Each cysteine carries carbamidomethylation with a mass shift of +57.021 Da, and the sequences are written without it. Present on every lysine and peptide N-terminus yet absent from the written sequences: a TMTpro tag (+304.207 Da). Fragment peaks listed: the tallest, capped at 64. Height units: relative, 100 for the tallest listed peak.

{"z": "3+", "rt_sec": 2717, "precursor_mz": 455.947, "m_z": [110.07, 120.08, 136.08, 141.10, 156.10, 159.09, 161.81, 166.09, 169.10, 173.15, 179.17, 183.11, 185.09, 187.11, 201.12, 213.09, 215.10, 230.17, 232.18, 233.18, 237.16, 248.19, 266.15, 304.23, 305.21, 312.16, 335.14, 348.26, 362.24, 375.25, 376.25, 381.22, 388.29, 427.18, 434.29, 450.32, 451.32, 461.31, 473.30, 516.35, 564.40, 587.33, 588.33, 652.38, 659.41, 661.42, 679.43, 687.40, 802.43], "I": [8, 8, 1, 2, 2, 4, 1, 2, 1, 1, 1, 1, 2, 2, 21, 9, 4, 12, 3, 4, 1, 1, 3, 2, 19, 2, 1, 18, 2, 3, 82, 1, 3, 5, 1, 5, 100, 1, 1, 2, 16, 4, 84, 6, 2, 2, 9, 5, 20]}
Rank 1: APDVDIK
Assignment confidence: 0.99
Formula: C49[13C]14H106N10[15N]4O18 | Intensity explained: 78% | Bond coverage: 6 of 6 | Protein's organism: Homo sapiens | Neutral mass: 1364.819 Da | Stretches of unproven order: none
Peak labels:
ion	m/z
y1	451.32
b3	588.33
b1	376.25
b5	802.43
cleaved tag	305.21
a1	348.26
y2	564.40
internal PD	213.09
y3	679.43
b4	687.40
internal PDVD	427.18
internal DV	215.10
internal PD-28	185.09
internal PDV	312.16
y3-18	661.42
internal DV-28	187.11
a4	659.41
y1-17	434.29
b2	473.30

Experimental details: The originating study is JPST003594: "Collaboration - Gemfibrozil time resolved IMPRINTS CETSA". Material from Homo sapiens was analysed. Sample details: strain: PC3; fraction: 7. The protease here was trypsin. Fragment spectra were generated by HCD and measured on Q Exactive.